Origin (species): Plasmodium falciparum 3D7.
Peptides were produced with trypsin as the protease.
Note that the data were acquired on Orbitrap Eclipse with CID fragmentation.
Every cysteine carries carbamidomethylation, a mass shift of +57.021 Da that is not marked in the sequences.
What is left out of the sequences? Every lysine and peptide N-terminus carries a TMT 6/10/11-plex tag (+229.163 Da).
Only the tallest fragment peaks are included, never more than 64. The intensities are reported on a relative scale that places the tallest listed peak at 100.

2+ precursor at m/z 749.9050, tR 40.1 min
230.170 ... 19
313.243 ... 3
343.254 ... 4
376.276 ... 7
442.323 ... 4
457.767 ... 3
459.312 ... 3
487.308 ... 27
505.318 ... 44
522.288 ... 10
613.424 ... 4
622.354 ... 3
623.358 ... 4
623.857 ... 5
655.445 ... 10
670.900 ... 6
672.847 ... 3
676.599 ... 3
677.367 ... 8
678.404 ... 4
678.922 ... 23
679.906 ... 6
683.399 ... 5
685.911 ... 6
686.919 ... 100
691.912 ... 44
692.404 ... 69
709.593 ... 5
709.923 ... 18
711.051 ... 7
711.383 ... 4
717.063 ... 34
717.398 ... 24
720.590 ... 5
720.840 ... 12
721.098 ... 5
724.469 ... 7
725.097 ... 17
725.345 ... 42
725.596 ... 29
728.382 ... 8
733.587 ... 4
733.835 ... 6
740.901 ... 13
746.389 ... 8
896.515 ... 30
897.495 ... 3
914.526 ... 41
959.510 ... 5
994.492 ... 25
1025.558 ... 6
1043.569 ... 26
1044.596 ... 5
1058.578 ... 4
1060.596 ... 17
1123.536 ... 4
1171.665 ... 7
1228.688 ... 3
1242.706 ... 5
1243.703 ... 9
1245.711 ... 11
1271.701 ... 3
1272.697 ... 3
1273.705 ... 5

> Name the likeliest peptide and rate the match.
LVGRS[+79.9663]GDEK
Confidence: secure

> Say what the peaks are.
- 230.170: whole tag
- 343.254: b1
- 376.276: y1
- 442.323: b2
- 487.308: y2-H2O
- 505.318: y2
- 655.445: b4
- 677.367: y4
- 724.469: b5-H3PO4
- 740.901: precursor-H2O++
- 746.389: y5-H3PO4
- 896.515: b7-H3PO4
- 959.510: y7-H3PO4
- 994.492: b7
- 1025.558: b8-H3PO4
- 1058.578: y8-H3PO4
- 1123.536: b8

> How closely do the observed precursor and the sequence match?
m/z calculated: 749.9052. Resulting error: -0.2 ppm.